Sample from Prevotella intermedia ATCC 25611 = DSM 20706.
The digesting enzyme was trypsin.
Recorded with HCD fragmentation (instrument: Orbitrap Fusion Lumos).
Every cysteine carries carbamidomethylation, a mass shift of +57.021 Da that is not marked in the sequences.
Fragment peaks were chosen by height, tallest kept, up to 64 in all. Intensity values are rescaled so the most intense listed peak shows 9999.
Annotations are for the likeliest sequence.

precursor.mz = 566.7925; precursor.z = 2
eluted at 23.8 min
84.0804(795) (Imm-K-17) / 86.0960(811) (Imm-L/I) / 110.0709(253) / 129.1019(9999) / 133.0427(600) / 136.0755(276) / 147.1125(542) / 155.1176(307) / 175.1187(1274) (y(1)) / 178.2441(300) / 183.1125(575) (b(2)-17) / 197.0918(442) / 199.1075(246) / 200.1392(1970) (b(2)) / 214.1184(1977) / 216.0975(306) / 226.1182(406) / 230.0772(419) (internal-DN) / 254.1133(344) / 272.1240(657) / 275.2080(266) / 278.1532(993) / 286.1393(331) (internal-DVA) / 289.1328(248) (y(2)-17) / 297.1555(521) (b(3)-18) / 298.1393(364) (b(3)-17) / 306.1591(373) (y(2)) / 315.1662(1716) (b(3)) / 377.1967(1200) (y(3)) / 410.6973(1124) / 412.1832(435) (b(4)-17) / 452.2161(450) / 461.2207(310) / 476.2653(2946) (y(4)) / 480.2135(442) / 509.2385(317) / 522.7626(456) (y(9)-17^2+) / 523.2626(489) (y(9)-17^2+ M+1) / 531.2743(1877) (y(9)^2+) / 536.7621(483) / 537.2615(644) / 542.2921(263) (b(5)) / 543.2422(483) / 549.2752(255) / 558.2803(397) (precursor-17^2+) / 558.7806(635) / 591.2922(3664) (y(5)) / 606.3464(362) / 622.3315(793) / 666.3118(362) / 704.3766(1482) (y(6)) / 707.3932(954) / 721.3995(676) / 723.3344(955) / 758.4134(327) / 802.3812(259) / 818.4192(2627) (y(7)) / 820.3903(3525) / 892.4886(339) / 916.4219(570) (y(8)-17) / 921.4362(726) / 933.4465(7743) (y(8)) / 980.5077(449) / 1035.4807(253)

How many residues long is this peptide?
Residue count: 10.

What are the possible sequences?
AKDNLDVAMR, probability 99%

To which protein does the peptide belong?
N-acetylmuramoyl-L-alanine amidase (PI172_0819, A0AAD1BFW5), residues 139 to 148 (not unique: other genes encoding it, 13).

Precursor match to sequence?
Computed m/z 566.7926, giving -0.2 ppm error.